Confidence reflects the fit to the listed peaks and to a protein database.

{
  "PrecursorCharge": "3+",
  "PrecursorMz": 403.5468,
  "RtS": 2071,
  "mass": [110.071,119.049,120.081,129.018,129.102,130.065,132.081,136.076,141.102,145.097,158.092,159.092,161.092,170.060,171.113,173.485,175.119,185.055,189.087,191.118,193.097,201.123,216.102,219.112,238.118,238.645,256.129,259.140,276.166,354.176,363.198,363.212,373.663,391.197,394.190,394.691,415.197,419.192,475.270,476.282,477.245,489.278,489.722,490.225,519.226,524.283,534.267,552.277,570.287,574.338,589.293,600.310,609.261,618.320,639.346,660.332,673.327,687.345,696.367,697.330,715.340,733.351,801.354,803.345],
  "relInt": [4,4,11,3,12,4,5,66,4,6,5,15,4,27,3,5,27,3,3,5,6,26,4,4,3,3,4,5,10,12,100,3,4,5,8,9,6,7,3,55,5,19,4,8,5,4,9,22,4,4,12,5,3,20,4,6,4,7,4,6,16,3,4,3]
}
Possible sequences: {"EGKPTGYLSTR": "near certain"}
Mods: none | Mass error: -0.9 ppm | Matched intensity: 55% | Bonds covered: 6 of 10 | Source protein: Glutamate--cysteine ligase (CHLRE_02g077100v5, A8IA77) | Position in protein: 247-257 | Organism: Chlamydomonas reinhardtii
Ions assigned: 136.076 (Imm-Y) | 158.092 (y1-NH3) | 161.092 (ST-CO internal) | 175.119 (y1) | 189.087 (ST internal) | 201.123 (LS internal) | 238.118 (PTG-H2O internal) | 238.645 (y4²⁺) | 256.129 (PTG internal) | 259.140 (y2-NH3) | 276.166 (y2) | 363.198 (y3) | 419.192 (PTGY internal) | 476.282 (y4) | 552.277 (b6-H2O) | 570.287 (b6) | 639.346 (y5) | 696.367 (y6) | 715.340 (b7-H2O) | 733.351 (b7)

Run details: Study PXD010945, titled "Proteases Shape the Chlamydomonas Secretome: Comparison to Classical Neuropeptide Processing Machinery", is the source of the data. Sample organism: Chlamydomonas reinhardtii. Conditions of this sample: material: soluble secretome of mating gametes; extract: SDS-PAGE gel slice, tryptic digest. The enzyme used for digestion was trypsin. What were the spectra measured on? Orbitrap Fusion.